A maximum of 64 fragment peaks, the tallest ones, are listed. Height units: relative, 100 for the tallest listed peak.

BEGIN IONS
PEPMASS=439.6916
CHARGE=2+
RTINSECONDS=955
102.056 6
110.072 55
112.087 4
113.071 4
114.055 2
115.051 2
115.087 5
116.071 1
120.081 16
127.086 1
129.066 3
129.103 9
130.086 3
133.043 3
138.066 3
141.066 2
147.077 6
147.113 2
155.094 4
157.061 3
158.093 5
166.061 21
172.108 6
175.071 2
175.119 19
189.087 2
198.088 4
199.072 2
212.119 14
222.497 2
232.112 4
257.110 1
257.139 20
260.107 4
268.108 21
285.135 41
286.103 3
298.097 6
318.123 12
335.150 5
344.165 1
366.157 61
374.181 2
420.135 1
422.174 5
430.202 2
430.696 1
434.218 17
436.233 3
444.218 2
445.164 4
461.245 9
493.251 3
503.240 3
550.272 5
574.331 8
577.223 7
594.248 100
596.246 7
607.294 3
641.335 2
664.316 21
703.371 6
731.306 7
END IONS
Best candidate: FHC(+57.02)VC(+57.02)R, secure, 98%
Elemental formula: C36H55N13O9S2; Monoisotopic mass: 877.3687 Da; Matched intensity: 64%; Bond coverage: 5 of 5; Measured neutral mass: 877.369 Da; Residues the ladder does not order: none
Peak assignments:
* 110.072 = Imm-H
* 112.087 = Imm-R-NH3
* 120.081 = Imm-F
* 133.043 = Imm-C(cam)
* 158.093 = y1-NH3+
* 175.119 = y1+
* 232.112 = C(+57.02)V-CO internal
* 257.139 = a2+
* 260.107 = C(+57.02)V internal
* 285.135 = b2+
* 298.097 = HC(+57.02) internal
* 318.123 = y2-NH3+
* 335.150 = y2+
* 366.157 = y5++
* 420.135 = C(+57.02)VC(+57.02) internal
* 434.218 = y3+
* 445.164 = b3+
* 577.223 = y4-NH3+
* 594.248 = y4+
* 731.306 = y5+

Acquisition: Sample species: Homo sapiens. Cleaved with trypsin. How were the ions fragmented? By HCD.